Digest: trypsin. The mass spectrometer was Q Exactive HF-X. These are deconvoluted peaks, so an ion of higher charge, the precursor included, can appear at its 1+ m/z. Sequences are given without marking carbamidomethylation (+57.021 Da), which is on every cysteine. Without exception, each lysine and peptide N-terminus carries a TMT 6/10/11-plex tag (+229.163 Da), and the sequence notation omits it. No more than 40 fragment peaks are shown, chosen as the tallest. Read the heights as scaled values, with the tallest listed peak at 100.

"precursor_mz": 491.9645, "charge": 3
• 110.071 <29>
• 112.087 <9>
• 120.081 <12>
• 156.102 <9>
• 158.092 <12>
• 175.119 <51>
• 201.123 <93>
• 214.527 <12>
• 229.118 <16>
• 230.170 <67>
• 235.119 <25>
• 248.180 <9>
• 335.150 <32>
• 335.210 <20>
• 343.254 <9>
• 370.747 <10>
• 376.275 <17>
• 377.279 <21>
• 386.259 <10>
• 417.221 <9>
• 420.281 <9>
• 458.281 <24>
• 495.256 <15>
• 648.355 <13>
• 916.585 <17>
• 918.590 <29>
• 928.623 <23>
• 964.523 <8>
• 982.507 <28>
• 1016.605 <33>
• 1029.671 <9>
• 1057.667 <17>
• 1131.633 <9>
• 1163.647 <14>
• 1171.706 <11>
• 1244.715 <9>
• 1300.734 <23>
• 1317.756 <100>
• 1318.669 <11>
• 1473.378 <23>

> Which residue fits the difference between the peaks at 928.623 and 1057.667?
Here the gap is 129.044, a match for glutamate (E) with its residue mass of 129.043.

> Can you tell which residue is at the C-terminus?
That is arginine (R).

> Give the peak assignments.
112.087 is imm R-NH3; 158.092 is y1-NH3; 175.119 is y1; 230.170 is tag ion; 343.254 is b1; 417.221 is y3; 458.281 is b2; 928.623 is b4; 1016.605 is y6; 1029.671 is a5; 1057.667 is b5; 1131.633 is y7; 1171.706 is b6

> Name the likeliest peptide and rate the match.
1) LDLKENQR, 99%

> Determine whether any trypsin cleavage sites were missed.
Missed cleavage count: 1; located after K4.